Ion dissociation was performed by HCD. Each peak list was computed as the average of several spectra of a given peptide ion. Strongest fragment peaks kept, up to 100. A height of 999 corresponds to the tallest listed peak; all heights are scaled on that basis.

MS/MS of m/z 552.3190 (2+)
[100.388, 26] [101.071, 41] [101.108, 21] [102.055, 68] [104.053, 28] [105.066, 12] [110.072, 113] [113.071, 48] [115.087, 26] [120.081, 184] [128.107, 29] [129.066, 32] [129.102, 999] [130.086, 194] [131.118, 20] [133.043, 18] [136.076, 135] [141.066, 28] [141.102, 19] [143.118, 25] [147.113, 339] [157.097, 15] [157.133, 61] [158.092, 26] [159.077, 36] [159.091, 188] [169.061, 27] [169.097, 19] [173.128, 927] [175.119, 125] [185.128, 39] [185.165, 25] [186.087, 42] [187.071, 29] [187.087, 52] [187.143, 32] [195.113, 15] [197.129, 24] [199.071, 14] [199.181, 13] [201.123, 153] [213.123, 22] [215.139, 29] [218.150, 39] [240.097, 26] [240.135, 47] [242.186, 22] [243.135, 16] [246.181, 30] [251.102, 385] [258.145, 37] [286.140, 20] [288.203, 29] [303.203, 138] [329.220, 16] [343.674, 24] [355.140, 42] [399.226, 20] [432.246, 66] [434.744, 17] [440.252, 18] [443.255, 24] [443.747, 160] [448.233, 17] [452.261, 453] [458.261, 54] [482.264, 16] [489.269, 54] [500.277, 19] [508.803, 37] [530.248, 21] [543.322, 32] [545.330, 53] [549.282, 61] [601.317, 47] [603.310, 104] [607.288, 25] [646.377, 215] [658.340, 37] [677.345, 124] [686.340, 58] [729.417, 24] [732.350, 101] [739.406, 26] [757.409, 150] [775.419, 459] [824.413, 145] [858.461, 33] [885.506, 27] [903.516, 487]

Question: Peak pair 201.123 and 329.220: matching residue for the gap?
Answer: Gap 128.097: lysine (K), residue mass 128.095.

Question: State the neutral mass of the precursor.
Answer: 1102.623 Da [(m/z − 1.00728) × 2].

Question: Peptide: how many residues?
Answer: Its length is 10 residues.

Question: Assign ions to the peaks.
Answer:
ion	m/z
y1-H2O	129.10
a2	173.13
y8	903.52
y7	775.42
y8^2	452.26
y1	147.11
y6	646.38
y1-NH3	130.09
y8-NH3^2	443.75
b2	201.12
y7-H2O	757.41
y3	303.20
imm E	102.06
y4	432.25
b4	458.26
y5	545.33
internal KE-H2O	240.14
y9^2	508.80
internal KE	258.15
internal EG-CO	159.08
b8	858.46
internal TL-CO	187.14
y2	246.18
internal TL	215.14
internal EG	187.07
internal EG-H2O	169.06
y8-H2O	885.51
y8-H2O^2	443.26
internal TL-H2O	197.13
internal IK	242.19
imm K	101.11
internal EGV	286.14
internal LEGV	399.23
b4-H2O	440.25
internal LE	243.14
b3	329.22
internal GV	157.10

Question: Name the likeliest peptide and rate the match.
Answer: SIKETLEGVK [99%]

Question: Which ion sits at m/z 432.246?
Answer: The peak at m/z 432.246 is the ion y4, which here means the last 4 residues (EGVK), charge 1+.

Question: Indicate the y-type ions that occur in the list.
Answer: y1, y2, y3, y4, y5, y6, y7, y8 and y9.

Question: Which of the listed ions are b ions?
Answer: b2, b3, b4 and b8.